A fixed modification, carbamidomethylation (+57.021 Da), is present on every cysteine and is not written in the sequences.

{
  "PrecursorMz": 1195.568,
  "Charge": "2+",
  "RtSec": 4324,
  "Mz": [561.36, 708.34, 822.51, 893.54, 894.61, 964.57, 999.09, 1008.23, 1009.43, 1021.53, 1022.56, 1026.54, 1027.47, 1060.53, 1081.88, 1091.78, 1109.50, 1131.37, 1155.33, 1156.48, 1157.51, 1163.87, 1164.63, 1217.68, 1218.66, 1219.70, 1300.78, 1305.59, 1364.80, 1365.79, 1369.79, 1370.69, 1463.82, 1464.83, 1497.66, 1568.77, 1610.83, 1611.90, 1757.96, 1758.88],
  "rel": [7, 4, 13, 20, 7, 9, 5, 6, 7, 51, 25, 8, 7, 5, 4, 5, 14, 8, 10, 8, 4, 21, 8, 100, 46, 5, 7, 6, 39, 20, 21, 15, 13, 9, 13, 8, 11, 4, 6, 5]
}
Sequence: IDFQEFM[Oxidation]VM[Oxidation]PVGAANFSEGLR
Certainty: high
Other candidates: none found
Theoretical neutral mass: 2389.1083 Da; Backbone bonds with an ion: 13 of 20; Neutral mass: 2389.121 Da; Residues whose order the peaks leave open: I1-D2, Q4-E5, P10-V11, S17-R21
Fragment matches: 561.36 -> y5; 708.34 -> y6; 822.51 -> y7; 893.54 -> y8; 894.61 -> y8 M+1; 964.57 -> y9; 999.09 -> y18-H2O^2+; 1008.23 -> y18^2+; 1009.43 -> b8-NH3; 1021.53 -> y10; 1022.56 -> y10 M+1; 1026.54 -> b8; 1081.88 -> y19^2+; 1217.68 -> y12; 1218.66 -> y12 M+1; 1364.80 -> y13; 1365.79 -> y13 M+1; 1369.79 -> b11; 1370.69 -> b11 M+1; 1463.82 -> y14; 1464.83 -> y14 M+1; 1497.66 -> b13; 1568.77 -> b14; 1610.83 -> y15; 1611.90 -> y15 M+1; 1757.96 -> y16; 1758.88 -> y16 M+1

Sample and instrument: Sampled organism(s): Euglena gracilis. Flagella released by ethanol treatment and collected by differential centrifugation; pellicle isolated by sonication and sucrose gradient; whole cell lysate by sonication. Short in-gel SDS-PAGE with tryptic digest; nano LC-MS/MS on Orbitrap Velos Pro. Experimental condition: strain: Z1; medium: Hutner's medium; material: flagellar fraction. Digest: trypsin. Instrument used: LTQ Orbitrap Velos. Fragmentation used: CID. Low-resolution MS/MS; allow 0.5 m/z on fragment masses.